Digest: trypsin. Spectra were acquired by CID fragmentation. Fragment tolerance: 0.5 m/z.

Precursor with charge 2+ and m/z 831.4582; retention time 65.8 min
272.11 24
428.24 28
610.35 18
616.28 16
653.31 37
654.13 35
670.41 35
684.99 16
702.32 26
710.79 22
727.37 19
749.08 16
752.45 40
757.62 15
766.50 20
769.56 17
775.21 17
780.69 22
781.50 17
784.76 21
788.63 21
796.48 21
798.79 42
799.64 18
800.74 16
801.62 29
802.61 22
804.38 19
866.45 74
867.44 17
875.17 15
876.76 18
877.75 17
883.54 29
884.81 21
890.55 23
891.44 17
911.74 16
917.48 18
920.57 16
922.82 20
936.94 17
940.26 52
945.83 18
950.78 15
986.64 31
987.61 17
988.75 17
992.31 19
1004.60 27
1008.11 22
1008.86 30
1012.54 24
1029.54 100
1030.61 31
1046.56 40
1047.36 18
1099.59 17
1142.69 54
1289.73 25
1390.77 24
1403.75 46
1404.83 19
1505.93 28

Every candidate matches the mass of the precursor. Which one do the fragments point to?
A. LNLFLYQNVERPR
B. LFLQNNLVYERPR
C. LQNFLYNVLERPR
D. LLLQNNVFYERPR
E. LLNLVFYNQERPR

C, that is, LQNFLYNVLERPR. Compare the matched b and y ions: 4 for A, 6 for B, 12 for C, 5 for D and 6 for E.

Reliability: almost certain
Annotation: {"272.11": "y2", "428.24": "y3", "616.28": "b5", "670.41": "y5", "710.79": "y11^2+", "752.45": "y6-17", "769.56": "y6", "775.21": "y12^2+", "866.45": "y7-17", "867.44": "y7-17 M+1", "883.54": "y7", "1029.54": "y8-17", "1030.61": "y8-17 M+1", "1046.56": "y8", "1047.36": "y8 M+1", "1289.73": "y10-17", "1390.77": "b11", "1403.75": "y11-17", "1404.83": "y11-17 M+1"}